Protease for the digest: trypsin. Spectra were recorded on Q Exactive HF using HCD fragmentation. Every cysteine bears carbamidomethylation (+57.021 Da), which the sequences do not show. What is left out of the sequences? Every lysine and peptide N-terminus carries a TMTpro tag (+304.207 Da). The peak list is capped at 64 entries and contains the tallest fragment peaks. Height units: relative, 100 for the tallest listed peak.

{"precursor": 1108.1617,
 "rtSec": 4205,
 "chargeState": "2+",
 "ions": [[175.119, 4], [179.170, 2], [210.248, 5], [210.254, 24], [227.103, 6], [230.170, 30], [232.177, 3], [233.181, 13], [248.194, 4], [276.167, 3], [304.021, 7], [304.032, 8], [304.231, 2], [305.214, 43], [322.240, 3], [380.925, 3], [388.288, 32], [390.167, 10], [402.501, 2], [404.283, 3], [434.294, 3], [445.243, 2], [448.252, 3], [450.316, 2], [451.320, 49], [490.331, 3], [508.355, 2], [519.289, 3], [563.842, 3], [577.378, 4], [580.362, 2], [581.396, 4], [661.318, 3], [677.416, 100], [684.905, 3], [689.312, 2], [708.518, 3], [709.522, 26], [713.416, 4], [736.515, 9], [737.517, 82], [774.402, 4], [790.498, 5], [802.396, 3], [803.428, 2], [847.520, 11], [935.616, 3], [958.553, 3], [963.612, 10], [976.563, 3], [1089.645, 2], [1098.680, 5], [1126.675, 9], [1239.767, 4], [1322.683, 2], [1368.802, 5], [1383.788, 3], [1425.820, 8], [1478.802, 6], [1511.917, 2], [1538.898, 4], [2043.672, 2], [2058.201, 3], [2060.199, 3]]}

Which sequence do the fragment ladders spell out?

Charge 2+ and m/z 1108.1617 put the neutral mass of the precursor at 2214.309 Da.

The y series is read from the C-terminus and starts from water plus a proton (19.018):
y1 451.320: +432.302 = K(+304.21)
y2 580.362: +129.042 = E
y3 677.416: +97.054 = P
y4 790.498: +113.082 = L/I
y5 847.520: +57.022 = G
y6 976.563: +129.043 = E
y7 1089.645: +113.082 = L/I
y 1478.802: +389.157 = an open gap
Step from the last y ion to MH+: 736.51 = K(+304.21) with the terminal +304.21

b ladder (N-terminus first), start = proton (1.007):
b1 737.517: +736.510 = K(+304.21) with the terminal +304.21
b3 963.612: +226.095 = a gap that may be E + P (this step gives no order)
b4 1126.675: +163.063 = Y
b5 1239.767: +113.092 = L/I
b6 1368.802: +129.035 = E
b7 1425.820: +57.018 = G
b8 1538.898: +113.078 = L/I
Last b ion to MH+ minus water: 658.41 = an open gap

The steps fix K[226.095 Da]YLEGLPEK, where a mass stands for residues that they leave open. Read L as L or I.

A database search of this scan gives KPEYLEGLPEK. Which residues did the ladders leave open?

Gap 226.095 -> PE (226.095)
Calculated mass 2214.308 Da; observed 2214.309 Da.

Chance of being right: 99%
Peak identities:
677.416,y3
737.517,b1
451.320,y1
305.214,tag ion
709.522,a1
847.520,y5
390.167,internal PEY
963.612,b3
1126.675,b4
1425.820,b7
1478.802,y10
227.103,internal PE
1098.680,a4
790.498,y4
1368.802,b6
1239.767,b5
713.416,b7++
1538.898,b8
976.563,y6
958.553,y6-H2O
935.616,a3
434.294,y1-NH3
684.905,b6++
1089.645,y7
689.312,internal PEYLEG
580.362,y2